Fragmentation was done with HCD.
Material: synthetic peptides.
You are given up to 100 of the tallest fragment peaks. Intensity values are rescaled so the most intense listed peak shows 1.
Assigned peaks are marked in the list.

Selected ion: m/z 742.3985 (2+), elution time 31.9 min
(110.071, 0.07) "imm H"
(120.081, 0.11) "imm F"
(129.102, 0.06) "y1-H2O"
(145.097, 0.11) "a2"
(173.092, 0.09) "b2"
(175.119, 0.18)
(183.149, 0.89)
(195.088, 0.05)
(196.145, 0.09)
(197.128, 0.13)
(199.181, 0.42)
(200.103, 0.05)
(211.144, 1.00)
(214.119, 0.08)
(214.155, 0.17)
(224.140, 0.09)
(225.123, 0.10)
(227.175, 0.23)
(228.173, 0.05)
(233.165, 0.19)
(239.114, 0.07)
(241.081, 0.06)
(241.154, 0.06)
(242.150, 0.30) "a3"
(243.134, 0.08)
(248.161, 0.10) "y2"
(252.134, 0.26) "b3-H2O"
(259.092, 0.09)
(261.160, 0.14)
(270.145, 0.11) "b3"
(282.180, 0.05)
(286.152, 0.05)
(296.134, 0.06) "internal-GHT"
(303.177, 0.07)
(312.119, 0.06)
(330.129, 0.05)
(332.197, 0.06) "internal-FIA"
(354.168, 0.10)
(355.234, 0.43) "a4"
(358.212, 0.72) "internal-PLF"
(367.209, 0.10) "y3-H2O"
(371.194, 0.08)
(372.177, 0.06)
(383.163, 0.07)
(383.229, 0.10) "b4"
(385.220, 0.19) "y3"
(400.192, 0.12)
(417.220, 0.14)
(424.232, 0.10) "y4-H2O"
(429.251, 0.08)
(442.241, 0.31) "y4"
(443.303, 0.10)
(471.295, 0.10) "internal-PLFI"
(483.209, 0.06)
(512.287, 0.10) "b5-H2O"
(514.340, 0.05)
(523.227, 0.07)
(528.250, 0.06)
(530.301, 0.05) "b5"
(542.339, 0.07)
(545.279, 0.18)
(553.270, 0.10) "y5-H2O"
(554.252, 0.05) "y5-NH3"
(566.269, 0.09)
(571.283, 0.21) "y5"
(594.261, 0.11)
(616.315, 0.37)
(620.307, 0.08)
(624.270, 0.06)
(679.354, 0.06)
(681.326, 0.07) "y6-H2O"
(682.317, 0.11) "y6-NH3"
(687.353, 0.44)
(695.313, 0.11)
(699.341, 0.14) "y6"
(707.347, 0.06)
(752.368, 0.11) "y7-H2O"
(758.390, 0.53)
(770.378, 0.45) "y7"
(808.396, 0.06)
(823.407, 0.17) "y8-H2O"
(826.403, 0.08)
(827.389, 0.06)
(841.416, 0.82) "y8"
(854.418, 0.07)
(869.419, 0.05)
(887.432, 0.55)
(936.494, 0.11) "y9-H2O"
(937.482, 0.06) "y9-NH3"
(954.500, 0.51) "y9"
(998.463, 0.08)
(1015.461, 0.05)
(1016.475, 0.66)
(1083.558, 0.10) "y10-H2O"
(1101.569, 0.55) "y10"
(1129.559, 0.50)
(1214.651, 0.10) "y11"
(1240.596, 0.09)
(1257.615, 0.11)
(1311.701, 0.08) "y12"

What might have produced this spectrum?
* ATPLFIAAQEGHTK (near certain, 99%)

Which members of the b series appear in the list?
b2, b3, b4 and b5.

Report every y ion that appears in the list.
y2, y3, y4, y5, y6, y7, y8, y9, y10, y11 and y12.

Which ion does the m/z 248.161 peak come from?
m/z 248.161 is due to y2, that is, the last 2 residues (TK), charge 1+.

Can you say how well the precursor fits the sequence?
The computed m/z is 742.3988; the error is therefore -0.4 ppm.